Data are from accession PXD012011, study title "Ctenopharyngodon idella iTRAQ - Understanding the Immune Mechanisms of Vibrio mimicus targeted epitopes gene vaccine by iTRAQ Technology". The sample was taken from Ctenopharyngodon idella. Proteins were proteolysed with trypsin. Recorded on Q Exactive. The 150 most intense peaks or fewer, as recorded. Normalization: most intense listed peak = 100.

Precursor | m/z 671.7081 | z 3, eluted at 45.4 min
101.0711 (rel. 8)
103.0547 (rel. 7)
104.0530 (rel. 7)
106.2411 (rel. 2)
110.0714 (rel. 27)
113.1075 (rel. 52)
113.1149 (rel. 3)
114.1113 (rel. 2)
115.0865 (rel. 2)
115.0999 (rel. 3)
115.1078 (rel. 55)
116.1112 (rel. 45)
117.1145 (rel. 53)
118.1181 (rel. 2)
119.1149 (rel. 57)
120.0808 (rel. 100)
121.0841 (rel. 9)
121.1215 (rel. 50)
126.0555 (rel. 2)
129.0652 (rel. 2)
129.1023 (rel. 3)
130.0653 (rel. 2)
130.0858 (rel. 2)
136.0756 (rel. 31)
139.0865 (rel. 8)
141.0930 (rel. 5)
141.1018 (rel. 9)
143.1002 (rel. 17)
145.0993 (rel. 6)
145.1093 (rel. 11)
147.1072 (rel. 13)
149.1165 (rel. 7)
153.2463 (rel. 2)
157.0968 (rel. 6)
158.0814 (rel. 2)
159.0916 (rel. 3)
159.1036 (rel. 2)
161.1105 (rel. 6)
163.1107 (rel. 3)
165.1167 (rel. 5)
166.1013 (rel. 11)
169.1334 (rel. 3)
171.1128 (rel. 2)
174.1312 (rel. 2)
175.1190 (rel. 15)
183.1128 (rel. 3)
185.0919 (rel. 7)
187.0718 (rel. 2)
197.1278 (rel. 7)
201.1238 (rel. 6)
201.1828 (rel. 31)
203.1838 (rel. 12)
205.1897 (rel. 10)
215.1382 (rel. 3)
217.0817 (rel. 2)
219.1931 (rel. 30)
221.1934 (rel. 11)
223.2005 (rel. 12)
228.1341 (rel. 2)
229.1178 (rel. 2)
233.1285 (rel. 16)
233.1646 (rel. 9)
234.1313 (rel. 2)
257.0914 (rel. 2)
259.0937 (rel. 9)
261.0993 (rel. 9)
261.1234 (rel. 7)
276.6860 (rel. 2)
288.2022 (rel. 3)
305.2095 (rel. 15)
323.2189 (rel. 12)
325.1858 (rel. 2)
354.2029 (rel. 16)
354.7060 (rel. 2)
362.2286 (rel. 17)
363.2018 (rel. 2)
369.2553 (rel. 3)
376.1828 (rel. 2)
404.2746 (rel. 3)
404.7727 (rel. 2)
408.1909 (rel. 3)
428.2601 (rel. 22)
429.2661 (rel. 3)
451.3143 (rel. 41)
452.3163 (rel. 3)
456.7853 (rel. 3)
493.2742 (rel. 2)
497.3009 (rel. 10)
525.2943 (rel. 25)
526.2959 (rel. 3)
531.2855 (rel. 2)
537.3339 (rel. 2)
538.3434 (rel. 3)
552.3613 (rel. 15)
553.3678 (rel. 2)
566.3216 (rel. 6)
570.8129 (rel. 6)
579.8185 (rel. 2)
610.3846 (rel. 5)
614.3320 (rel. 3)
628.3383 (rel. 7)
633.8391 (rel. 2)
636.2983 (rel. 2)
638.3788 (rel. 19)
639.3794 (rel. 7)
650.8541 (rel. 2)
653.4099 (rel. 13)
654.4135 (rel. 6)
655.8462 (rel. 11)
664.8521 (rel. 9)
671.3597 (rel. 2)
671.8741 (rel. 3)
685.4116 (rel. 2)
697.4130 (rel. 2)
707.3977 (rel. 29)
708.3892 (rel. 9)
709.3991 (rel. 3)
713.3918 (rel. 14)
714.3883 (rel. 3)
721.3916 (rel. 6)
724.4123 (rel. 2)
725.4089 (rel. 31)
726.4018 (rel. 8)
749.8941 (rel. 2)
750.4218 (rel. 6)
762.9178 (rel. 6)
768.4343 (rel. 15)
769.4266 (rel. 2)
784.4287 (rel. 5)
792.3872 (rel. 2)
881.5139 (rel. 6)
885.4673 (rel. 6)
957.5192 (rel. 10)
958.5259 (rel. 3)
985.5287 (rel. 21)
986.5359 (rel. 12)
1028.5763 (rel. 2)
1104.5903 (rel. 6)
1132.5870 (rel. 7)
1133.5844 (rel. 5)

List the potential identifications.
1. (itraq8)-GYISPYFIN(deam)TTK(itraq8) | almost certain, 99%

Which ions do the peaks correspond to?
113.1075 reporter ion, 113.1149 reporter ion, 114.1113 reporter ion, 115.1078 reporter ion, 116.1112 reporter ion, 117.1145 reporter ion, 118.1181 reporter ion, 119.1149 reporter ion, 121.1215 reporter ion, 136.0756 imm. Y, 276.6860 y2 2+, 305.2095 cleaved tag, 362.2286 b1, 376.1828 internal-FIN(deam), 408.1909 internal-PYF, 451.3143 y1, 452.3163 y1 isotope, 497.3009 a2, 525.2943 b2, 526.2959 b2 isotope, 552.3613 y2, 553.3678 y2 isotope, 610.3846 a3, 636.2983 internal-PYFIN(deam), 638.3788 b3, 639.3794 b3 isotope, 653.4099 y3, 654.4135 y3 isotope, 697.4130 a4, 707.3977 b4-H2O, 725.4089 b4, 750.4218 y4-H2O, 768.4343 y4, 881.5139 y5, 985.5287 b6, 986.5359 b6 isotope, 1028.5763 y6, 1104.5903 a7, 1132.5870 b7, 1133.5844 b7 isotope

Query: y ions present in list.
y1, y2, y3, y4, y5 and y6.

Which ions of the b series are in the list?
b1, b2, b3, b4, b6 and b7.

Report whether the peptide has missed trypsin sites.
Zero.